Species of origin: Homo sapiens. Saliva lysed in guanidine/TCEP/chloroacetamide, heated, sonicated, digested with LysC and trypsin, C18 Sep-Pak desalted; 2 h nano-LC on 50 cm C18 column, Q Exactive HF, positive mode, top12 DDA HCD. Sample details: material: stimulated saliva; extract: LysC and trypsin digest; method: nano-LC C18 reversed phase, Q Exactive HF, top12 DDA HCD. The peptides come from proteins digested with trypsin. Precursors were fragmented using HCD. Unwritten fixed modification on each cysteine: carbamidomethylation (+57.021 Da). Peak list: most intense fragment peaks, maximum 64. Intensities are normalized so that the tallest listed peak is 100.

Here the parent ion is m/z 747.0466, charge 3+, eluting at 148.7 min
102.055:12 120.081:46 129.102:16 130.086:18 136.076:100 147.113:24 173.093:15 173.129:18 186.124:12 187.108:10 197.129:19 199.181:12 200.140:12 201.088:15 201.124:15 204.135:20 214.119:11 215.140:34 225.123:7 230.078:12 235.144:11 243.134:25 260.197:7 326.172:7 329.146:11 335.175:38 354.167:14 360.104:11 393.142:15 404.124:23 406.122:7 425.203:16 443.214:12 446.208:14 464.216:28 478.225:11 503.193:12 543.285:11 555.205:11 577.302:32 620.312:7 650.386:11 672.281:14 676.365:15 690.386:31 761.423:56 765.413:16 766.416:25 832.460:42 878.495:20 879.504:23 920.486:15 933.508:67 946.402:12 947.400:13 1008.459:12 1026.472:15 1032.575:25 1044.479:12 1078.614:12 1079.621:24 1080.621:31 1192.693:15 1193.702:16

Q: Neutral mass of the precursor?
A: 2238.118 Da [(m/z − 1.00728) × 3].

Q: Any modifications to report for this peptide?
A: No modifications to list.

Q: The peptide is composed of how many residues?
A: It contains 22 residues.

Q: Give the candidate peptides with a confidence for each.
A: GGVDDEVSLTAYVTAALLEMGK
P(correct): 99%

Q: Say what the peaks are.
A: {"147.113": "y1", "204.135": "y2", "335.175": "y3", "464.216": "y4", "577.302": "y5", "690.386": "y6", "761.423": "y7", "832.460": "y8", "933.508": "y9", "1032.575": "y10", "214.119": "b3", "329.146": "b4", "672.281": "b7", "1044.479": "b11", "129.102": "y1-H2O", "130.086": "y1-NH3", "187.108": "y2-NH3", "446.208": "y4-H2O", "555.205": "b6-H2O", "1026.472": "b11-H2O", "186.124": "a3", "173.093": "internal TA", "173.129": "internal SL-CO", "197.129": "internal LT-H2O", "201.124": "internal SL", "215.140": "internal LT", "225.123": "internal LE-H2O", "243.134": "internal LE", "360.104": "internal DDE", "102.055": "E immonium", "136.076": "Y immonium"}

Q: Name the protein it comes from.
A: Alpha-2-macroglobulin-like protein 1 (A2ML1, A8K2U0), residues 1089 to 1110.